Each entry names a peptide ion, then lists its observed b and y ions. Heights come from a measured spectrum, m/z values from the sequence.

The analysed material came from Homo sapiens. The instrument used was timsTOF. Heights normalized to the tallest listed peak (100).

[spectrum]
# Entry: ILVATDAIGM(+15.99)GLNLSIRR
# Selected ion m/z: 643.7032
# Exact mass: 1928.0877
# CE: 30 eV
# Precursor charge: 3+
#mass/charge|I(rel)|label
227.175|28|b(2)
326.244|30|b(3)
613.356|39|b(6)
851.967|100|y(16)²⁺
908.509|24|y(17)²⁺

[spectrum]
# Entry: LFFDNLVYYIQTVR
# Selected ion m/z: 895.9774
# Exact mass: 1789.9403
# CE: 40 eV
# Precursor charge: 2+
#mass/charge|I(rel)|label
523.255|74|b(4)
637.298|100|b(5)
779.441|53|y(6)
849.451|44|b(7)
942.504|56|y(7)
1041.573|32|y(8)
1175.577|64|b(9)
1268.700|35|y(10)

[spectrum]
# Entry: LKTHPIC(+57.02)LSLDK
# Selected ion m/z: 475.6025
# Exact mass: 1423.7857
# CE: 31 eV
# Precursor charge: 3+
#mass/charge|I(rel)|label
242.186|38|b(2)
288.174|11|y(5)²⁺
343.234|31|b(3)
368.189|76|y(6)²⁺
375.224|100|y(3)
473.257|12|y(8)²⁺
480.293|9|b(4)
541.787|37|y(9)²⁺
577.346|35|b(5)
690.430|15|b(6)
735.371|17|y(6)
848.455|30|y(7)
850.460|24|b(7)
945.507|26|y(8)
1082.566|31|y(9)

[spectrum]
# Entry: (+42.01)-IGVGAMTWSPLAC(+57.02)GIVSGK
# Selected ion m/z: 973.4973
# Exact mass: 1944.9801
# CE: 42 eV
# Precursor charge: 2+
#mass/charge|I(rel)|label
369.213|68|b(4)
440.250|63|b(5)
571.291|37|b(6)
672.339|100|b(7)
720.371|38|y(7)
858.418|57|b(8)
945.450|68|b(9)
1001.545|27|y(10)
1088.577|51|y(11)
1274.656|24|y(12)
1375.704|37|y(13)

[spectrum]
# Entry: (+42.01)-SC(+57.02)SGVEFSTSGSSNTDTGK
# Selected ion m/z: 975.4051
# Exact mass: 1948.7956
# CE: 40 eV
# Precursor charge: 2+
#mass/charge|I(rel)|label
290.081|29|b(2)
377.113|50|b(3)
420.209|56|y(4)
434.134|36|b(4)
521.257|81|y(5)
533.202|41|b(5)
635.299|52|y(6)
662.245|73|b(6)
722.332|60|y(7)
809.313|33|b(7)
809.364|34|y(8)
866.385|91|y(9)
896.345|49|b(8)
953.417|41|y(10)
997.393|61|b(9)
1054.465|100|y(11)
1084.425|25|b(10)
1141.447|25|b(11)
1141.497|40|y(12)
1228.479|31|b(12)
1288.565|32|y(13)
1417.608|51|y(14)
1429.554|25|b(14)
1516.676|26|y(15)
1530.601|40|b(15)
1573.698|39|y(16)

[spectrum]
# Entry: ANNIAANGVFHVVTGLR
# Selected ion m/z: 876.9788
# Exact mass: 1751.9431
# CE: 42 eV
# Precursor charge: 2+
#mass/charge|I(rel)|label
300.130|63|b(3)
345.224|35|y(3)
413.214|34|b(4)
446.272|59|y(4)
484.251|100|b(5)
545.341|45|y(5)
555.289|38|b(6)
644.409|25|y(6)
669.331|61|b(7)
726.353|32|b(8)
781.468|91|y(7)
825.421|41|b(9)
928.536|41|y(8)
972.490|34|b(10)
1027.605|20|y(9)
1084.626|73|y(10)
1109.549|39|b(11)
1198.669|32|y(11)
1208.617|36|b(12)
1269.706|43|y(12)
1307.686|16|b(13)
1340.743|39|y(13)
1453.827|21|y(14)
1465.755|22|b(15)